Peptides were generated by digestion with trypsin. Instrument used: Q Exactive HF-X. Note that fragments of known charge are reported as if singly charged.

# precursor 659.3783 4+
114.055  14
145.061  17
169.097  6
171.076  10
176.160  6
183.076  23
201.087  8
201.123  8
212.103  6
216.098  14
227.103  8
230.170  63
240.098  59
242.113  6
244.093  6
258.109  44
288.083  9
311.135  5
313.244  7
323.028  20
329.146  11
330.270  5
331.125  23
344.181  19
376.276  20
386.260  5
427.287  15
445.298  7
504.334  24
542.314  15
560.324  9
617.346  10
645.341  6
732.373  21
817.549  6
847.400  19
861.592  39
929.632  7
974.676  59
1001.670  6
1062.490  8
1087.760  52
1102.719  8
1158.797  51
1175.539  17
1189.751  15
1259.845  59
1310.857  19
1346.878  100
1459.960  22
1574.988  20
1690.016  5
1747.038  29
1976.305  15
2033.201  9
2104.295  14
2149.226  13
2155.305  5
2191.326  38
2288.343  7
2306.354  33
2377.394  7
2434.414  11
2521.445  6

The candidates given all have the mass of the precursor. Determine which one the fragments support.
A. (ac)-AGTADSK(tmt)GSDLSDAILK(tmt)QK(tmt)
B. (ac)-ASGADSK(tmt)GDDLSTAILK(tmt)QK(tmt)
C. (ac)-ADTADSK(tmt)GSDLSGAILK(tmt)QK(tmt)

Final answer: B, (ac)-ASGADSK(tmt)GDDLSTAILK(tmt)QK(tmt).

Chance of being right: 0.99
Annotation: b1 = 114.055 | int. SG = 145.061 | b2-H2O = 183.076 | b2 = 201.087 | int. LS = 201.123 | int. SGA = 216.098 | cleaved tag = 230.170 | b3-H2O = 240.098 | int. GAD = 244.093 | b3 = 258.109 | int. GDD = 288.083 | b4-H2O = 311.135 | b4 = 329.146 | int. SGAD = 331.125 | y1 = 376.276 | int. SK(tmt)-H2O = 427.287 | int. SK(tmt) = 445.298 | y2 = 504.334 | int. DSK(tmt)-H2O = 542.314 | int. DSK(tmt) = 560.324 | int. DSK(tmt)G = 617.346 | int. K(tmt)GDD = 645.341 | y3 = 861.592 | y4 = 974.676 | y5 = 1087.760 | y6 = 1158.797 | b10 = 1175.539 | y7 = 1259.845 | y8 = 1346.878 | y9 = 1459.960 | y10 = 1574.988 | y11 = 1690.016 | y12 = 1747.038 | y13 = 2104.295 | y14 = 2191.326 | y15-H2O = 2288.343 | y15 = 2306.354 | y16 = 2377.394 | y17 = 2434.414 | y18 = 2521.445